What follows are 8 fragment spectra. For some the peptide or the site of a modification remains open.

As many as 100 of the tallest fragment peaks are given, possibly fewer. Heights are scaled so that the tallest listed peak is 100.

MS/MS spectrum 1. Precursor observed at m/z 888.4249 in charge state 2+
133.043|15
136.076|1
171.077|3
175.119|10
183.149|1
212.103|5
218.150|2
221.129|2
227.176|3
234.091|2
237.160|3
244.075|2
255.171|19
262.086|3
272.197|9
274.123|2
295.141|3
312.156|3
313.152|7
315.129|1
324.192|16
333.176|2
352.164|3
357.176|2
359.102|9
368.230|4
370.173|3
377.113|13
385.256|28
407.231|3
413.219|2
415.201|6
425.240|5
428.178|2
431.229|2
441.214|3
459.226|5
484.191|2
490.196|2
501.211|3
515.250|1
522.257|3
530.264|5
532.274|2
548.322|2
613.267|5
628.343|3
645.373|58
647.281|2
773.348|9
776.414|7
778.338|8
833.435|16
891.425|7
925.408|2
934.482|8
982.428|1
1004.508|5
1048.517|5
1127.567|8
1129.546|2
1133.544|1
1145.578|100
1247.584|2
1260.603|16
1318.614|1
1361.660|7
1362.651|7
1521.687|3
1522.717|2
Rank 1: [Formyl]-IIC[Carbamidomethyl]TDPNTGMPYPLR
Estimated confidence: 0.85
Next best: -
Species: Sordaria macrospora; Residues whose order the peaks leave open: I1-I2, P13-L14
What each peak is: immonium C(cam) 133.043, immonium Y 136.076, y1 175.119, int PN 212.103, a2 227.176, int C[Carbamidomethyl]T-CO 234.091, b2-H2O 237.160, int C[Carbamidomethyl]T-H2O 244.075, b2 255.171, int C[Carbamidomethyl]T 262.086, int IC[Carbamidomethyl] 274.123, int PNT-H2O 295.141, int PNT 313.152, int C[Carbamidomethyl]TD-H2O 359.102, y3-NH3 368.230, int PNTG 370.173, int C[Carbamidomethyl]TD 377.113, y3 385.256, b3 415.201, int TDPN 428.178, int IC[Carbamidomethyl]TD 490.196, int PNTGM 501.211, y4 548.322, b5-H2O 613.267, y5-NH3 628.343, y5 645.373, y6 776.414, y7 833.435, b8-H2O 925.408, y8 934.482, b9-H2O 982.428, y9 1048.517, y10-H2O 1127.567, y10 1145.578, y11 1260.603, y12 1361.660, y13 1521.687

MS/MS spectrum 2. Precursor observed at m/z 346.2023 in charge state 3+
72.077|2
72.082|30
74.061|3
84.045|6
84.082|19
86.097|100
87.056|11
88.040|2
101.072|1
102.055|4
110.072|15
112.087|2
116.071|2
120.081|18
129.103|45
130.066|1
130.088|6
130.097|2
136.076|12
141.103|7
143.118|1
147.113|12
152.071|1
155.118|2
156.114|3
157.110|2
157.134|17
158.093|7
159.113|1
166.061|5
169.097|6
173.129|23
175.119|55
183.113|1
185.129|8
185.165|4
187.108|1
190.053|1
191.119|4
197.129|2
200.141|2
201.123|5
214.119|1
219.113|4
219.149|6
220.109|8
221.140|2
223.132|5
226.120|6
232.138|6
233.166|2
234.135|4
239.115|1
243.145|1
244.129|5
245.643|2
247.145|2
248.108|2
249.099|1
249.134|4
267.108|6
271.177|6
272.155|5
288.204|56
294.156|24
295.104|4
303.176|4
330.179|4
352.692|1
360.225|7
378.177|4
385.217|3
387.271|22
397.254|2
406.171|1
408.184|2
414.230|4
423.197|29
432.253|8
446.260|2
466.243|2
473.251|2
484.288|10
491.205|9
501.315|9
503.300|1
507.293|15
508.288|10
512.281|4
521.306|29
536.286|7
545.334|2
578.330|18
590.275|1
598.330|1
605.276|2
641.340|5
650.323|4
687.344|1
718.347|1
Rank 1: VH[Carbamidomethyl]ELNVIR
Estimated confidence: 0.40
Next best: [Carbamidomethyl]-VHELNVIR (0.35)
The site of the modification is ambiguous.
What each peak is, taking the likeliest candidate: immonium V 72.082, immonium E-H2O 84.045, immonium L/I 86.097, immonium N 87.056, immonium E 102.055, immonium H 110.072, immonium R-NH3 112.087, y1-H2O 157.110, y1-NH3 158.093, y1 175.119, int NV 214.119, y2-NH3 271.177, y2 288.204, b2 294.156, y3 387.271, b3 423.197, y4-NH3 484.288, y4 501.315, a4 508.288, b4 536.286, b5 650.323

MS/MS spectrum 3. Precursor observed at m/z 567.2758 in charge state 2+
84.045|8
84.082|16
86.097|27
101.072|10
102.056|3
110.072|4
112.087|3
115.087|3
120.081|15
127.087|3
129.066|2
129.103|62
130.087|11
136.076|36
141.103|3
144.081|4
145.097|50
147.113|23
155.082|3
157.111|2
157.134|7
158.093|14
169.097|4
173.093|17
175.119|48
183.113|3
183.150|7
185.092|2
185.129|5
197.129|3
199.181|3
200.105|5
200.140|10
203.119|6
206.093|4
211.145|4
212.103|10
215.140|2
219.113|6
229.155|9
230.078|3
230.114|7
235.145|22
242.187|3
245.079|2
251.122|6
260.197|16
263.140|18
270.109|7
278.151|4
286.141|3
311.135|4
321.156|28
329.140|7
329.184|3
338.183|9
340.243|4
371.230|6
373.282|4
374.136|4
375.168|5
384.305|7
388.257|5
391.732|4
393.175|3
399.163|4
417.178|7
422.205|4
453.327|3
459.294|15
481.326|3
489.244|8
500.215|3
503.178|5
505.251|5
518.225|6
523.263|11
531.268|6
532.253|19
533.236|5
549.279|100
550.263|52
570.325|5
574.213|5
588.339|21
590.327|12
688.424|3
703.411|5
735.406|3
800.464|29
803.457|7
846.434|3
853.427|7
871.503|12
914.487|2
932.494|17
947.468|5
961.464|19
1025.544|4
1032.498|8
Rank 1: TAD[Dehydrated]EFEAQLK
Estimated confidence: 0.85
Next best: TADE[Dehydrated]FEAQLK (0.05)
The site of the modification is ambiguous.
Species: Sordaria macrospora; Residues whose order the peaks leave open: none
What each peak is, taking the likeliest candidate: immonium E-H2O 84.045, immonium K-NH3 84.082, immonium L/I 86.097, immonium Q 101.072, immonium E 102.056, immonium F 120.081, y1-H2O 129.103, y1-NH3 130.087, a2 145.097, y1 147.113, b2-H2O 155.082, b2 173.093, y2-H2O 242.187, y2 260.197, b3 270.109, y3-NH3 371.230, int D[Dehydrated]EF 374.136, y3 388.257, y4 459.294, int D[Dehydrated]EFE 503.178, y5-H2O 570.325, y5 588.339, y6 735.406, y7-H2O 846.434, y8 961.464, y9 1032.498

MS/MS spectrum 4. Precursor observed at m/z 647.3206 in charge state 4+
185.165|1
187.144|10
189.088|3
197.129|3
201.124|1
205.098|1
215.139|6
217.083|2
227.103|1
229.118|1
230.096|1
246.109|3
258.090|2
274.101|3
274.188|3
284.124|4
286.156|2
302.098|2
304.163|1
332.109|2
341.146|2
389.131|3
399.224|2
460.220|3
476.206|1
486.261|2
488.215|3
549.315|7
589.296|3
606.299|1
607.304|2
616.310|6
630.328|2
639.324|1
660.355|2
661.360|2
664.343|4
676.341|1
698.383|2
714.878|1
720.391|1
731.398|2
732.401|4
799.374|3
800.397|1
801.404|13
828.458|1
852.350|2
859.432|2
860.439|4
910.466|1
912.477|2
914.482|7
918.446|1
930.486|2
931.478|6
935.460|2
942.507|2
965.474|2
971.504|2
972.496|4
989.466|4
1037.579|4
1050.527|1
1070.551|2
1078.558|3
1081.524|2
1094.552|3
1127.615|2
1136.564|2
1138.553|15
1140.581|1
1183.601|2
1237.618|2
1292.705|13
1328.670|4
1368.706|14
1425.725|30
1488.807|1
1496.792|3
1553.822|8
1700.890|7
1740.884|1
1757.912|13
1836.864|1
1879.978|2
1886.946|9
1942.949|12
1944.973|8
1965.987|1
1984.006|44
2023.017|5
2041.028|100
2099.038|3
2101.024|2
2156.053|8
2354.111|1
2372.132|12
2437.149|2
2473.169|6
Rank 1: not identified

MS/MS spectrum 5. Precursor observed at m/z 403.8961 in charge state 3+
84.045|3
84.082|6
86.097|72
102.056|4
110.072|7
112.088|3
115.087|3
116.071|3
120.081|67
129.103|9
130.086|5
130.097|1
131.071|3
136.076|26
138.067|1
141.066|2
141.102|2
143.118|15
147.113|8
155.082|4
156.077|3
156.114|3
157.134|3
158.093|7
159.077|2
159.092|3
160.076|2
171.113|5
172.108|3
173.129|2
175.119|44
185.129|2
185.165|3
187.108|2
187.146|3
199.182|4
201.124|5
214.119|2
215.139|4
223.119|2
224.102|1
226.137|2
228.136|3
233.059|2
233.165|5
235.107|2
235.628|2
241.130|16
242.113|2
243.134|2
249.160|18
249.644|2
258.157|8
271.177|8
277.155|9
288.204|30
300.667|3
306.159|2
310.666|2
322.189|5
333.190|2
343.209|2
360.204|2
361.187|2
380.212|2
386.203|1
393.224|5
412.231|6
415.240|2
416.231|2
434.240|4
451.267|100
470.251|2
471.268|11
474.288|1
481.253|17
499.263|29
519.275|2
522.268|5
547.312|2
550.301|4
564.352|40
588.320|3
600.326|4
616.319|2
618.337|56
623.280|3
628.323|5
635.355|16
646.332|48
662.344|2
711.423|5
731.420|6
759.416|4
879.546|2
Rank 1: TRPGSFLYIR
Estimated confidence: 0.99
Next best: -
Species: Sordaria macrospora; Residues whose order the peaks leave open: T1-R2, P3-G4
What each peak is: immonium L/I 86.097, immonium R-NH3 112.088, immonium F 120.081, immonium Y 136.076, int PG 155.082, y1-NH3 158.093, y1 175.119, int PGS-H2O 224.102, y3²⁺ 226.137, int SF 235.107, b2-NH3 241.130, int PGS 242.113, int LY-CO 249.160, b2 258.157, y2-NH3 271.177, int LY 277.155, y2 288.204, b7²⁺ 380.212, b4 412.231, y3-NH3 434.240, y3 451.267, a5 471.268, b5-H2O 481.253, b5 499.263, y4 564.352, a6 618.337, b6-H2O 628.323, b6 646.332, y5 711.423, a7 731.420, b7 759.416

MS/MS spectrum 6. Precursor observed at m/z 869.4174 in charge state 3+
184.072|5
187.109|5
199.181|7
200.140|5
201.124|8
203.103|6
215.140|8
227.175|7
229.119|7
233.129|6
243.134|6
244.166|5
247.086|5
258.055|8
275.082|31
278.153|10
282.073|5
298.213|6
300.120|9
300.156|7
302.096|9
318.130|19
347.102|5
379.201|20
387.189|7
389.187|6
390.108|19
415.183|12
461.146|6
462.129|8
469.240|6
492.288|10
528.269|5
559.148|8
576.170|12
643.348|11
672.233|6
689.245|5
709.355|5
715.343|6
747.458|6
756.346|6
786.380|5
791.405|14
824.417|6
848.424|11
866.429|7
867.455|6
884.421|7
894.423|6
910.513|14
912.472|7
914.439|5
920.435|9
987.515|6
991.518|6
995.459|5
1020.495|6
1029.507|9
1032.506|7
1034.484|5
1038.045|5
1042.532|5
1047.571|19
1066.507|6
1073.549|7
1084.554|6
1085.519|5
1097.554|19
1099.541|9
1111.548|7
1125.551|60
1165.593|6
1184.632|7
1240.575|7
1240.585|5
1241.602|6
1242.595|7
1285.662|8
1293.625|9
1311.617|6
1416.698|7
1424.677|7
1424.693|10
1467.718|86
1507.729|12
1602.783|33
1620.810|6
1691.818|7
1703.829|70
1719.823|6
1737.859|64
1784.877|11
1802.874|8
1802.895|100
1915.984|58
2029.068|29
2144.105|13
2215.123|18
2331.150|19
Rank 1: NC[Carbamidomethyl]DADLIVTGEMTHHYALALTMK via the M+2 peak
Estimated confidence: 0.99
Next best: -
Species: Sordaria macrospora; Residues whose order the peaks leave open: N1-C2, G10-E11, A17-A19, M22-K23
What each peak is: int LI-CO 199.181, int VT 201.124, int LT 215.140, int LI 227.175, int DL 229.119, a2 247.086, b2-NH3 258.055, b2 275.082, y2 278.153, int LAL 298.213, int ADL 300.156, int C[Carbamidomethyl]DA 347.102, y3 379.201, int VTGE 387.189, b3 390.108, int DADL 415.183, b4 461.146, int C[Carbamidomethyl]DAD 462.129, y4 492.288, b5-NH3 559.148, b5 576.170, y11²⁺ 643.348, b6-NH3 672.233, b6 689.245, y7 747.458, y8 910.513, y9 1047.571, y20-NH3²⁺ 1099.541, y21²⁺ 1165.593, y10 1184.632, y11 1285.662, y12 1416.698, y14 1602.783, y15 1703.829, y16-H2O 1784.877, y16 1802.895, y17 1915.984, y18 2029.068, y19 2144.105, y20 2215.123

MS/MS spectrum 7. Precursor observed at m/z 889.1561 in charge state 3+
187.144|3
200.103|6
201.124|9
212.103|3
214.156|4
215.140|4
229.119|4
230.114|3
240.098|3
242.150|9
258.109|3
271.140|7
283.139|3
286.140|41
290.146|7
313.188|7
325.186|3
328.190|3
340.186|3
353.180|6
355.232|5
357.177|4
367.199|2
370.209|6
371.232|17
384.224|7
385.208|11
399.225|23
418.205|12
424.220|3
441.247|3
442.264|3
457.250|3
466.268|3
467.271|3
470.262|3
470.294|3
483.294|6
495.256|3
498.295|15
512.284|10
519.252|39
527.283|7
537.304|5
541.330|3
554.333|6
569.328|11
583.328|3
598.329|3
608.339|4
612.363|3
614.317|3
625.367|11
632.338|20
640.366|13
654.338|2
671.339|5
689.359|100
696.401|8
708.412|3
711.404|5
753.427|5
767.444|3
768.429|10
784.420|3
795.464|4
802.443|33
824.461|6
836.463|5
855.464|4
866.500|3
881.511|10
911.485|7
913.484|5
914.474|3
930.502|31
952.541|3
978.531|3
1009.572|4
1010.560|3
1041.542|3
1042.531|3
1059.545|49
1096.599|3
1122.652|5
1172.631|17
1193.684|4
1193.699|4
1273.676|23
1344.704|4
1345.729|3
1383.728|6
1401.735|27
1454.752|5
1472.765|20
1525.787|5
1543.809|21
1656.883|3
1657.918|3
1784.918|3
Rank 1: GIDIVAAQIQIAAGATLEQLGLTQDR
Estimated confidence: 0.99
Next best: -
Species: Sordaria macrospora; Residues whose order the peaks leave open: G1-D3, D25-R26
What each peak is: int TL-CO 187.144, int AQ 200.103, int ID-CO 201.124, int TQ-H2O 212.103, int QI-CO 214.156, int TL 215.140, int ID 229.119, int TQ 230.114, int EQ-H2O 240.098, int QI 242.150, int EQ 258.109, int AAQ 271.140, b3 286.140, y2 290.146, int AQI 313.188, int DIV 328.190, int IQI 355.232, int QIQ 370.209, a4 371.232, int AAQI 384.224, b4 399.225, y3 418.205, int AQIQ 441.247, a5 470.294, int QIQI 483.294, b5 498.295, y4 519.252, b6 569.328, y5 632.338, b7 640.366, y6 689.359, b8 768.429, y7 802.443, b9 881.511, y8 930.502, b10 1009.572, y9-H2O 1041.542, y9 1059.545, b11 1122.652, y10 1172.631, b12 1193.684, y11 1273.676, y12 1344.704, y13-H2O 1383.728, y13 1401.735, y14-H2O 1454.752, y14 1472.765, y15-H2O 1525.787, y15 1543.809, y16 1656.883

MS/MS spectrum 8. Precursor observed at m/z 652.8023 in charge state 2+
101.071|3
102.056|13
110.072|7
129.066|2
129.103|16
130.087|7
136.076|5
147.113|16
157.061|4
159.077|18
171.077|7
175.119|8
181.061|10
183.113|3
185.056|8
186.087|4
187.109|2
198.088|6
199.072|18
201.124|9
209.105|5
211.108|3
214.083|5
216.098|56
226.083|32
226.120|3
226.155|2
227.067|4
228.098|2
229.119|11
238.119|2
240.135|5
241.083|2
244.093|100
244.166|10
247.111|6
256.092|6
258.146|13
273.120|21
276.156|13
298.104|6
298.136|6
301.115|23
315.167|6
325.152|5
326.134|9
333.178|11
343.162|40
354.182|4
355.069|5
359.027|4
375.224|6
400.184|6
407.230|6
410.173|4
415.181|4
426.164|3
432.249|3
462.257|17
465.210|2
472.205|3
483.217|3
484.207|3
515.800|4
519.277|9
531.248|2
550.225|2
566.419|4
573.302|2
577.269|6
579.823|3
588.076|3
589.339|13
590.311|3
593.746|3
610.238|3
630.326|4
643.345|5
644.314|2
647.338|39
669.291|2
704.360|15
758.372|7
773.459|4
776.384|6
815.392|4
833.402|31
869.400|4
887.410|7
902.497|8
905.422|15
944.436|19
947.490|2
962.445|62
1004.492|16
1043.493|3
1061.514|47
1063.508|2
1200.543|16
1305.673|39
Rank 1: NEVEE[Carbamidomethyl]GQSVEK
Estimated confidence: 0.70
Next best: -
What each peak is: immonium Q 101.071, immonium E 102.056, y1-H2O 129.103, y1-NH3 130.087, y1 147.113, int GQ 186.087, int SV 187.109, int EV-CO 201.124, int EV-H2O 211.108, a2 216.098, b2-H2O 226.083, b2-NH3 227.067, int EV 229.119, b2 244.093, y2-H2O 258.146, int GQS 273.120, y2 276.156, a3 315.167, b3-H2O 325.152, b3-NH3 326.134, b3 343.162, y3 375.224, int VEE[Carbamidomethyl] 415.181, y4 462.257, b4 472.205, y5 590.311, y6 647.338, y7-H2O 815.392, y7 833.402, y8-H2O 944.436, y8 962.445, y9 1061.514

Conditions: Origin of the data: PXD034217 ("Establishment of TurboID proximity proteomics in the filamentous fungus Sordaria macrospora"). The biological source of the sample is Sordaria macrospora. The study establishes TurboID-based proximity labeling (BioID) in the filamentous fungus Sordaria macrospora, using the STRIPAK complex interactor SCI1 as bait. Four biological replicates of a deletion strain complemented with SCI1-TurboID and four of a control strain expressing free TurboID were biotin-boosted, and biotinylated proteins were affinity-enriched and quantified label-free. Digestion of the proteins employed trypsin. Source instrument: Q Exactive HF. These are deconvoluted peaks, so an ion of higher charge, the precursor included, can appear at its 1+ m/z.